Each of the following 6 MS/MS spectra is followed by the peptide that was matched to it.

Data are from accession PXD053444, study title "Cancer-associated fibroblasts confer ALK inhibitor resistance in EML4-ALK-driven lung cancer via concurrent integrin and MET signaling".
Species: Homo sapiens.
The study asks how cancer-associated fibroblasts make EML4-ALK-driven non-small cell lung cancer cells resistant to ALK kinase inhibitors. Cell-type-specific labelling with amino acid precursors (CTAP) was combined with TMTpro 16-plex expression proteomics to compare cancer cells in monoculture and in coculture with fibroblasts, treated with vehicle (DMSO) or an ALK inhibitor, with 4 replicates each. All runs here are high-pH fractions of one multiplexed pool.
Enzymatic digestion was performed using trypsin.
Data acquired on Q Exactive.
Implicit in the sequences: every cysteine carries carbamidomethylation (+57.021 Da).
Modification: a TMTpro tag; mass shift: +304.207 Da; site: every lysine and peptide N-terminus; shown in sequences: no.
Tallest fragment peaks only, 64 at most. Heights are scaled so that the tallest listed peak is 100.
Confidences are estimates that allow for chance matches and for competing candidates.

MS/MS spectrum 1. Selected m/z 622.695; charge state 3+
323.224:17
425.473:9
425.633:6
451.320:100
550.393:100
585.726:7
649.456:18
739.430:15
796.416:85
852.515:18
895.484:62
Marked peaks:
451.320: y1 +K
550.393: y2 +V
649.456: y3 +V
796.416: b4
895.484: b5 +V
ID: FTQDVYSAVVK selected as M+1 [99%]

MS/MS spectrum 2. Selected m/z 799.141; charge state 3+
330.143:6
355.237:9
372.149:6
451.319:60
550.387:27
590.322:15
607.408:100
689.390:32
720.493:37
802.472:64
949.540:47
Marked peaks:
451.319: y1 +K
550.387: y2 +V
607.408: y3 +G
720.493: y4 +I
590.322: b3 +NNG
689.390: b4 +V
802.472: b5 +L
949.540: b6 +F
372.149: int ENQ
ID: NNGVLFENQLLQIGVK selected as M+1 [98%]

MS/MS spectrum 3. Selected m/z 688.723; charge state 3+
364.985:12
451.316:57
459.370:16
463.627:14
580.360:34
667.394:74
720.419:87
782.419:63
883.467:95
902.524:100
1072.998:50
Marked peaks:
451.316: y1 +K
580.360: y2 +E
667.394: y3 +S
782.419: y4 +D
883.467: y5 +T
720.419: b4
902.524: b6-18
ID: SLTNLSFLTDSEK selected as M+1 [99%]

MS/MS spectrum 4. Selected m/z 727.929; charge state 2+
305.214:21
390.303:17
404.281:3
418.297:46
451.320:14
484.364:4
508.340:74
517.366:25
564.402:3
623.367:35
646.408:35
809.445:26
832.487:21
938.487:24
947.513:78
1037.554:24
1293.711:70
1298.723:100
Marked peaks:
451.320: y1 +K
508.340: y2 +G
623.367: y3 +N[Deamidated]
809.445: y4 +W
938.487: y5 +E
1037.554: y6 +V
418.297: b1 +I
517.366: b2 +V
646.408: b3 +E
832.487: b4 +W
947.513: b5 +N[Deamidated]
390.303: a1
305.214: cleaved tag
ID: IVEWN[Deamidated]GK [99%]

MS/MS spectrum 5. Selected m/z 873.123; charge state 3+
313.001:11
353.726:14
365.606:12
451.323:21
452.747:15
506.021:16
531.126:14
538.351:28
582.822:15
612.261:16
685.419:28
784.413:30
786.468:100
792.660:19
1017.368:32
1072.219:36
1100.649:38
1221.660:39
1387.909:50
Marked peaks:
451.323: y1 +K
538.351: y2 +S
685.419: y3 +F
786.468: y4 +T
784.413: b5
ID: SSGTFLSGLSDCTNVTFSK selected as M+1 [90%]

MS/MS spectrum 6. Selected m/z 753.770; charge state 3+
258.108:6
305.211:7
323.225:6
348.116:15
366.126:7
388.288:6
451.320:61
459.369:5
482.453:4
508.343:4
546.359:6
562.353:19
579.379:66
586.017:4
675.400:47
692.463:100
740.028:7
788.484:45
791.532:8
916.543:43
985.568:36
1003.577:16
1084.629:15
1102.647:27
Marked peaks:
451.320: y1 +K
579.379: y2 +Q
692.463: y3 +L
791.532: y4 +V
546.359: b2 +LQ
675.400: b3 +E
788.484: b4 +L
916.543: b5 +Q
1003.577: b6 +S
1102.647: b7 +V
562.353: y2-17
985.568: b6-18
1084.629: b7-18
258.108: int QE
ID: LQELQSVYDSVLQK selected as M+1 [99%]